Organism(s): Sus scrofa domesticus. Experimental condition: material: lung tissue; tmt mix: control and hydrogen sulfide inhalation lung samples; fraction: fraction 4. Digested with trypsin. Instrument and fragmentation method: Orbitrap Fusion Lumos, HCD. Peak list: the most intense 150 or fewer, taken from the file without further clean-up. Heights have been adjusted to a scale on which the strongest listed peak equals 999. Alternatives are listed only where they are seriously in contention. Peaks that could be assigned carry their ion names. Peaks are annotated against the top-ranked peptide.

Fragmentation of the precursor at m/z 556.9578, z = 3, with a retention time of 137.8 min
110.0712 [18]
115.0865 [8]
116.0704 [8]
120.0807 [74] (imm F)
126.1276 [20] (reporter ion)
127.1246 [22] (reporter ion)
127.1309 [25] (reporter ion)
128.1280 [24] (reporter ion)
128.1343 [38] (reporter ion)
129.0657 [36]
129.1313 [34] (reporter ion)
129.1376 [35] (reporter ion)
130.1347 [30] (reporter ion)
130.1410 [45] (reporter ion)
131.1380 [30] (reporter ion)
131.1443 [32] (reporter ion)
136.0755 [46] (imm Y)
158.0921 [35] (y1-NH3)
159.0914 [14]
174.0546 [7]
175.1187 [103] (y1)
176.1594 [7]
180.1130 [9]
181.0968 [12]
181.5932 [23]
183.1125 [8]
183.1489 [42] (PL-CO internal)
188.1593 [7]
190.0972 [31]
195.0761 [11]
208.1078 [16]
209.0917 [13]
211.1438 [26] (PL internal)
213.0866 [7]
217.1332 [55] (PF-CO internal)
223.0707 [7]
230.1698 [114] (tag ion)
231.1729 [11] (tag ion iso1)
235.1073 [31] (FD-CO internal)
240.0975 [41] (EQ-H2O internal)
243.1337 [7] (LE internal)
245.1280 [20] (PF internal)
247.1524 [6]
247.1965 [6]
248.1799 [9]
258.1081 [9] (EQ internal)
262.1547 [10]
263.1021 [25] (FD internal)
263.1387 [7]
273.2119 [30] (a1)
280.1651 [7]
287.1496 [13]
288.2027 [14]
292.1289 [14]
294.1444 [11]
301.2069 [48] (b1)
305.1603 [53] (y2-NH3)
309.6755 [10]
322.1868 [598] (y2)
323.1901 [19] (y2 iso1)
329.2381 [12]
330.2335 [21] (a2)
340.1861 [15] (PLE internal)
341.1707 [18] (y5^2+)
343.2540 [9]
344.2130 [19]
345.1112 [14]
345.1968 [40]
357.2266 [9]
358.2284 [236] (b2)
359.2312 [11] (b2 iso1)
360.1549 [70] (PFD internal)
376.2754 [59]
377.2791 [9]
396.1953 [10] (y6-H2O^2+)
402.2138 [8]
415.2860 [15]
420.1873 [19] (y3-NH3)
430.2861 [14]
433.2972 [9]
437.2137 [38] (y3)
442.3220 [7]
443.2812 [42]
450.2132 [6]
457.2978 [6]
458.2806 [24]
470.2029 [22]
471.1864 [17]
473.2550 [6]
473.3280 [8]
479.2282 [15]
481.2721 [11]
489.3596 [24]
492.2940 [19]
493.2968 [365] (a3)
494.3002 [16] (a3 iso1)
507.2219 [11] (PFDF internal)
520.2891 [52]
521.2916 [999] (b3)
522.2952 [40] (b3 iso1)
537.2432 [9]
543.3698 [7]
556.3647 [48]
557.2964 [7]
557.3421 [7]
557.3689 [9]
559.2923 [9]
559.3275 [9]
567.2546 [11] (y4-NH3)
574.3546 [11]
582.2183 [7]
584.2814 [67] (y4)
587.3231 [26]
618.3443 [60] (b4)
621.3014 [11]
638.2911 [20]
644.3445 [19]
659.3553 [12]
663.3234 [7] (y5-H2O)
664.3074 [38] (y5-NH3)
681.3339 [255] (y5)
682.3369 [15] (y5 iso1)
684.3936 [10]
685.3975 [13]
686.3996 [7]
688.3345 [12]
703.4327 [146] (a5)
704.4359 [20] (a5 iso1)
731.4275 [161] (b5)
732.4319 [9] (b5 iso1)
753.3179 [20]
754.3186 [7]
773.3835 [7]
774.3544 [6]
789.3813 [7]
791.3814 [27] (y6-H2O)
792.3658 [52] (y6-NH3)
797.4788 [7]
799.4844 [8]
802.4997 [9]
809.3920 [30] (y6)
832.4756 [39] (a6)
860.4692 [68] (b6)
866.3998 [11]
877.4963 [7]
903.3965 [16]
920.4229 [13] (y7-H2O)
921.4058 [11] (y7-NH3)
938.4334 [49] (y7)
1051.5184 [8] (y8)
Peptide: (tmt)-AGYPLEQPFDFR (confidence 99%)
Formula: C76[13C]4H114N17[15N]O21
Share of listed intensity explained: 80%
Bond coverage: 11 of 11
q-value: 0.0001
Neutral mass: 1667.852 Da
Order taken from the database: none